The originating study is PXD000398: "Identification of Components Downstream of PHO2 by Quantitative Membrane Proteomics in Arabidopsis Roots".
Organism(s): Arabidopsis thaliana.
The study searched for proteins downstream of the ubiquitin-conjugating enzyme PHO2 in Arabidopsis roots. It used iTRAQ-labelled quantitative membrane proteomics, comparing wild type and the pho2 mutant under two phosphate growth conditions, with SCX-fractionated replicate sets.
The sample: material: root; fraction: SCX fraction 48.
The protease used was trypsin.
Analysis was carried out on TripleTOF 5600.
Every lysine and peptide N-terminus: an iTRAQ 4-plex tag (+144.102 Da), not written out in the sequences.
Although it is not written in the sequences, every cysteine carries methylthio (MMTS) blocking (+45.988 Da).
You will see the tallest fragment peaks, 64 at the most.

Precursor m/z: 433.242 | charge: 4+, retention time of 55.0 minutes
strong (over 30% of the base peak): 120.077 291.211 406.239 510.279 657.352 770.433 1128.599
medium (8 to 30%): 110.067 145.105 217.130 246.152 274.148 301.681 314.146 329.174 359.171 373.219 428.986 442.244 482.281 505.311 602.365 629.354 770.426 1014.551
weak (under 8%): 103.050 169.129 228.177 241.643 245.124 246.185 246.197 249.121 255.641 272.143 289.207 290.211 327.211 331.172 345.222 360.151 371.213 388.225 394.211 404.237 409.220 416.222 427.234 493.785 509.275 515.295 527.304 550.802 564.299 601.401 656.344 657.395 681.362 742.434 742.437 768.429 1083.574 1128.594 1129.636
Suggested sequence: EVHFLPFNPVDK (prob. 99%)
Mods: only the fixed ones
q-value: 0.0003
Measured neutral mass: 1728.939 Da
Stretches of unproven order: P6-F7
Peaks accounted for: 291.211 is y1; 406.239 is y2; 505.311 is y3; 602.365 is y4; 301.681 is y4²⁺; 274.148 is b1; 373.219 is b2; 510.279 is b3; 255.641 is b3²⁺; 657.352 is b4; 329.174 is b4²⁺; 770.433 is b5; 1014.551 is b7; 1128.594 is b8; 388.225 is y2-H2O; 246.152 is a1; 345.222 is a2; 482.281 is a3; 629.354 is a4; 742.434 is a5; 428.986 is parent-NH3⁴⁺; 359.171 is int PFN